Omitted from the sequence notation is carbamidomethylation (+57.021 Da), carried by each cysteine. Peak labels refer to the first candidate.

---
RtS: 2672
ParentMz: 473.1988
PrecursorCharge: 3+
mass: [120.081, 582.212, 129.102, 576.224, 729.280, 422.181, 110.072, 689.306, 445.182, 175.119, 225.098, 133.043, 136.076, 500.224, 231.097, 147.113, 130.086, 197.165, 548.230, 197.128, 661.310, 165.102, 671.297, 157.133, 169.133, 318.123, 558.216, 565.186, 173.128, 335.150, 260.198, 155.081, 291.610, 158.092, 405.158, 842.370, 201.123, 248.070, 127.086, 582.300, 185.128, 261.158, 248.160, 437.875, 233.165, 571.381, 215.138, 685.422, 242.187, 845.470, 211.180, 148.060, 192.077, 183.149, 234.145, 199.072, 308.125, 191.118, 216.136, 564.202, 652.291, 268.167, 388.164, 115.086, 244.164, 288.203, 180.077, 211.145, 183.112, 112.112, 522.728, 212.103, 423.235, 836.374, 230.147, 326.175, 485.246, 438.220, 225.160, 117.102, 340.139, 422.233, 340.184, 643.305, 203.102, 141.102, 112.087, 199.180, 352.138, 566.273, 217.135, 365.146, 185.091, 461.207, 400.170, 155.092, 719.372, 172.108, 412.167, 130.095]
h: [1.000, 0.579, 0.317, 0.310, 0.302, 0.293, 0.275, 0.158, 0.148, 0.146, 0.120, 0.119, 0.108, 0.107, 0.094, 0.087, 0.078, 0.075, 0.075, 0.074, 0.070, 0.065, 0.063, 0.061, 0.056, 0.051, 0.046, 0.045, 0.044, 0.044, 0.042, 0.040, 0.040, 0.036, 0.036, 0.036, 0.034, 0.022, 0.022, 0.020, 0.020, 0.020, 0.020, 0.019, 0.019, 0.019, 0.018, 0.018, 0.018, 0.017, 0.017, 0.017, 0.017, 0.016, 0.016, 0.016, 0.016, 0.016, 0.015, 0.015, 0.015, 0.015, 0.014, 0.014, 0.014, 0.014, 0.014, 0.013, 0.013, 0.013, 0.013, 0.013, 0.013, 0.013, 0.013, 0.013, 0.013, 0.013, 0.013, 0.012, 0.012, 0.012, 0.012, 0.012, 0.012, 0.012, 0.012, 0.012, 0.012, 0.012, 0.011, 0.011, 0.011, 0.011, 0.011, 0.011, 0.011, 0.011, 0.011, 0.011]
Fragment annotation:
y1+ 175.119
y2+ 335.150
y3+ 422.181
y4+ 582.212
y4++ 291.610
y5+ 729.280
y5++ 365.146
y6+ 842.370
b2+ 225.098
b3+ 388.164
b4+ 445.182
b5+ 576.224
b6+ 689.306
b7+ 836.374
y1-NH3+ 158.092
y2-NH3+ 318.123
y3-NH3+ 405.158
y4-H2O+ 564.202
y4-NH3+ 565.186
b5-H2O+ 558.216
b6-H2O+ 671.297
a5+ 548.230
a6+ 661.310
internal LF-CO 233.165
internal CS 248.070
internal LF 261.158
internal SYG 308.125
imm(H) 110.072
imm(R-NH3) 112.087
imm(F) 120.081
imm(C(cam)) 133.043
imm(Y) 136.076
Candidate: HSYGMLFCSCR
Certainty: almost certain, 99%
Other candidates: nothing close
Monoisotopic mass: 1416.5737 Da
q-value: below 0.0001
Protein's organism: Homo sapiens

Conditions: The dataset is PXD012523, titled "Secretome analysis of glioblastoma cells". Sample organism: Homo sapiens. Proteolysis: trypsin. Fragmentation by HCD; spectra measured on Q Exactive.